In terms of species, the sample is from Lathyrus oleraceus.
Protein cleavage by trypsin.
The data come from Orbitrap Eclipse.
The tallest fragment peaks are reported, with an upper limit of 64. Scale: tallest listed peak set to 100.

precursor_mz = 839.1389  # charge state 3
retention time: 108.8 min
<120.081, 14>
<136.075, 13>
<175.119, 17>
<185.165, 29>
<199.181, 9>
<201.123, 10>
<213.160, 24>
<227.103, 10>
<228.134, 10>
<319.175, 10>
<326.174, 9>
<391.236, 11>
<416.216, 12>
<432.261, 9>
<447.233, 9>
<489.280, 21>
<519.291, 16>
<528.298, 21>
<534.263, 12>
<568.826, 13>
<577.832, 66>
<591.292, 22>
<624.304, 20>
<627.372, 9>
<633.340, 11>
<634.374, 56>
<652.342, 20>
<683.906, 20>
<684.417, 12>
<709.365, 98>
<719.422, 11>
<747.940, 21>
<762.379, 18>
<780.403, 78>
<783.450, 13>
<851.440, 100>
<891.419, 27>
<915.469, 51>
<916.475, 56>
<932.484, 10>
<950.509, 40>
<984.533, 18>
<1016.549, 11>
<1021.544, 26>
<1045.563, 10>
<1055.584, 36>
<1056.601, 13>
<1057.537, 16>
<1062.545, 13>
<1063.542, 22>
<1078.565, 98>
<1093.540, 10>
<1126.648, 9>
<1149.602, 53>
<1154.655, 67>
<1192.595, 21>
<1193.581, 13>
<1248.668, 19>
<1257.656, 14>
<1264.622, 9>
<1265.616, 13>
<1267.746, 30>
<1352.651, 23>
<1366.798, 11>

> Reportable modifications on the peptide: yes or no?
No, there is none to report.

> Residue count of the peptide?
27 amino acid residues.

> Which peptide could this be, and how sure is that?
LSSPARLATSAVIVAGAVAAGYGLGSR (99%)

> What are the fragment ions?
  136.075 imm Y
  175.119 y1
  185.165 int VI-CO
  201.123 b2
  213.160 int VI
  228.134 int VAG
  319.175 y3
  432.261 y4
  489.280 y5
  519.291 b11-H2O^2+
  528.298 b11^2+
  568.826 b12-H2O^2+
  577.832 b12^2+
  634.374 b13^2+
  652.342 y6
  683.906 b14^2+
  709.365 y7
  719.422 b15^2+
  747.940 b16^2+
  780.403 y8
  783.450 b17^2+
  851.440 y9
  950.509 y10
  1021.544 y11
  1055.584 b11
  1078.565 y12
  1149.602 y13
  1154.655 b12
  1248.668 y14
  1267.746 b13
  1366.798 b14

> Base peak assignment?
It is y9 at m/z 851.440: the last 9 residues (AAGYGLGSR), charge 1+.